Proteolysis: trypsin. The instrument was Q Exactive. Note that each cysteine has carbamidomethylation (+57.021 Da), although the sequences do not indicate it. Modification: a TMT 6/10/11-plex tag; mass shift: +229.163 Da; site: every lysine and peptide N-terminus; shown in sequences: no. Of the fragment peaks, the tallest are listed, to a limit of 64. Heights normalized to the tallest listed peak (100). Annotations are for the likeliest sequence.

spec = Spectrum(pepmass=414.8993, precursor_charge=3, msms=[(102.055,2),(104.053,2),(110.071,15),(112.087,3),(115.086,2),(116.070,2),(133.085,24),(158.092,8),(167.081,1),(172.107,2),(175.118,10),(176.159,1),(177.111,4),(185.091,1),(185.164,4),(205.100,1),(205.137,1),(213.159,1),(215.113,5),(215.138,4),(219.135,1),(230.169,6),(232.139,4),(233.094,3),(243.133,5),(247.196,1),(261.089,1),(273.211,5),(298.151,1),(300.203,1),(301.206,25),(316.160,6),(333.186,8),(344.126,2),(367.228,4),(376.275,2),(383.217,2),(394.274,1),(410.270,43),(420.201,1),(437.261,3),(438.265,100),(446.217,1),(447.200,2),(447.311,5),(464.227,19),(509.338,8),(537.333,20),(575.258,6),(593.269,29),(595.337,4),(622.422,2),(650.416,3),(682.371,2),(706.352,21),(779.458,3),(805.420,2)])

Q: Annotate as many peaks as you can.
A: y1 +R (175.118) | y2 +G (232.139) | y3 +T (333.186) | y4 +M (464.227) | y5 +E (593.269) | y6 +L (706.352) | y7 +V (805.420) | b1 +A (301.206) | b2 +H (438.265) | b3 +V (537.333) | b4 +L (650.416) | b5 +E (779.458) | y1-NH3 (158.092) | y2-NH3 (215.113) | y3-NH3 (316.160) | y4-H2O (446.217) | y4-NH3 (447.200) | y5-H2O (575.258) | a1 (273.211) | a2 (410.270) | a3 (509.338) | a4 (622.422) | int VL-CO (185.164) | int MT-CO (205.100) | int VL (213.159) | int LE-CO (215.138) | int MT (233.094) | int LE (243.133) | int EM (261.089) | imm E (102.055) | imm M (104.053) | imm H (110.071) | imm R-NH3 (112.087) | cleaved tag (230.169)

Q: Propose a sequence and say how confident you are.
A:
* AHVLEMTGR [0.99]

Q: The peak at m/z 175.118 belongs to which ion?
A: Ion: y1. m/z: 175.118. Corresponds to the last residue (R), charge 1+.